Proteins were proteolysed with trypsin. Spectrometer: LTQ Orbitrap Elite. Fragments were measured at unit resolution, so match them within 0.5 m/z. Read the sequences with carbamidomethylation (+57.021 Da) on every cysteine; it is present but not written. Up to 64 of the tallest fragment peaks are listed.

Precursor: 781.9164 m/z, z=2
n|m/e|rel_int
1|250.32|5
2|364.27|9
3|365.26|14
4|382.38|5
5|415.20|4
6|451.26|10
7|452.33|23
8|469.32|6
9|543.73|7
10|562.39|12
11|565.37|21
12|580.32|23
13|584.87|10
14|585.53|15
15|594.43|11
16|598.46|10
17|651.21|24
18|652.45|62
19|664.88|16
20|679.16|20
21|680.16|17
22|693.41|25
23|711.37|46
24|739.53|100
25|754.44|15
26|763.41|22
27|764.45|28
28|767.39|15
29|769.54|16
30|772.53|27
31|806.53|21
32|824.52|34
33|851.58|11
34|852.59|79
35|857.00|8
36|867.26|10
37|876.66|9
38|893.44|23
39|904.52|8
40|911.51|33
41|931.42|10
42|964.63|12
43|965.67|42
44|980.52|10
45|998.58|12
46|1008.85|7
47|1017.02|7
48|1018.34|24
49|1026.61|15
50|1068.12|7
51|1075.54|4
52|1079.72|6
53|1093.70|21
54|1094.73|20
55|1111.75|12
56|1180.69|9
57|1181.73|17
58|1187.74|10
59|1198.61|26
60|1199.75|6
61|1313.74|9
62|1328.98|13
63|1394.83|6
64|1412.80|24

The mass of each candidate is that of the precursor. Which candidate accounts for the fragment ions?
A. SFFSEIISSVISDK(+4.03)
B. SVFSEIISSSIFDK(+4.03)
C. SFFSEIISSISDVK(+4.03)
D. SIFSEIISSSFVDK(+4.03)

The answer is C.

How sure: 99%
Matched peaks:
  739.53 y7
  852.59 y8
  652.45 y6
  711.37 b6
  965.67 y9
  824.52 b7
  911.51 b8
  1198.61 b11
  693.41 b6-H2O
  1412.80 b13
  893.44 b8-H2O
  580.32 b5-H2O
  452.33 y4
  1093.70 b10-H2O
  565.37 y5
  806.53 b7-H2O
  1094.73 y10
  1181.73 y11
  664.88 y12^2+
  365.26 y3
  1111.75 b10
  998.58 b9
  598.46 b5
  451.26 b4-H2O
  980.52 b9-H2O
  1313.74 b12
  364.27 b3-H2O
  1180.69 b11-H2O
  1394.83 b13-H2O
  469.32 b4
  1199.75 b11 isotope
  382.38 b3
  250.32 y2